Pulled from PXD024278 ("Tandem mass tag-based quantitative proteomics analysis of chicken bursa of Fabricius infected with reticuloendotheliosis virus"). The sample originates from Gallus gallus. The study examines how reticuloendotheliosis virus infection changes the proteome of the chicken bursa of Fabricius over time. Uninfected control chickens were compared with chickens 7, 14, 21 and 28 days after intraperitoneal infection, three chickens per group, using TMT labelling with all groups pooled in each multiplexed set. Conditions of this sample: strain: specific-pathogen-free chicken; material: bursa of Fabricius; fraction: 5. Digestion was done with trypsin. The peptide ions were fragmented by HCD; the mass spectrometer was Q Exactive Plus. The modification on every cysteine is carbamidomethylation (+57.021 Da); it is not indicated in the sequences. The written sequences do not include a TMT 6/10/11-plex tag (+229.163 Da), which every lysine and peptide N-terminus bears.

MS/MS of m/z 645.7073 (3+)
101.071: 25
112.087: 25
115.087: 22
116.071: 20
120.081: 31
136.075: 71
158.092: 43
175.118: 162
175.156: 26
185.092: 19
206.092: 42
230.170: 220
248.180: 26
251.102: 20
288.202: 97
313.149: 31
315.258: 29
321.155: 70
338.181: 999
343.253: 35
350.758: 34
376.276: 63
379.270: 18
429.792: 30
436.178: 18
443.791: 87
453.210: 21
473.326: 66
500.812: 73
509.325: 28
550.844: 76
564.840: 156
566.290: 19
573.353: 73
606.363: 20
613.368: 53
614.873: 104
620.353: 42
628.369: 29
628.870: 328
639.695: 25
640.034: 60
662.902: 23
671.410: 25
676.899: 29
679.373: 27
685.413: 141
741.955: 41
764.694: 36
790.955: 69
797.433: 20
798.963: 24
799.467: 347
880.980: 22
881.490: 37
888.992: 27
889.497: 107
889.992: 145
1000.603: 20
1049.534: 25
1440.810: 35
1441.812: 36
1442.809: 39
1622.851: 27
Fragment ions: 175.118: y1+ +R, 338.181: y2+ +Y, 453.210: y3+ +D, 566.290: y4+ +I, 679.373: y5+ +L, 1049.534: y8+ +NQQ, 343.253: b1+ +L, 350.758: b2++ +K, 379.270: b3++ +G, 443.791: b4++ +E, 500.812: b5++ +N, 564.840: b6++ +Q, 628.870: b7++ +Q, 685.413: b8++ +L, 741.955: b9++ +I, 799.467: b10++ +D, 158.092: y1-NH3+, 321.155: y2-NH3+, 436.178: y3-NH3+, 620.353: b7-NH3++, 676.899: b8-NH3++, 790.955: b10-NH3++, 315.258: a1+, 639.695: precursor-H2O+++, 640.034: precursor-NH3+++, 101.071: imm Q, 112.087: imm R-NH3, 136.075: imm Y, 230.170: intact tag
Matches:
1. LKGENQQLIDYR, almost certain, 99%
PTMs: only the fixed ones
Molecular formula: C80[13C]8H145N21[15N]2O25
Theoretical neutral mass: 1934.0991 Da
Precursor error: +0.5 ppm
Intensity explained: 68%
Bond coverage: 11 of 11
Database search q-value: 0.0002
From protein: Utrophin (UTRN, A0A8V0XEV5)
Protein positions: 2124-2135
Residues whose order the peaks leave open: none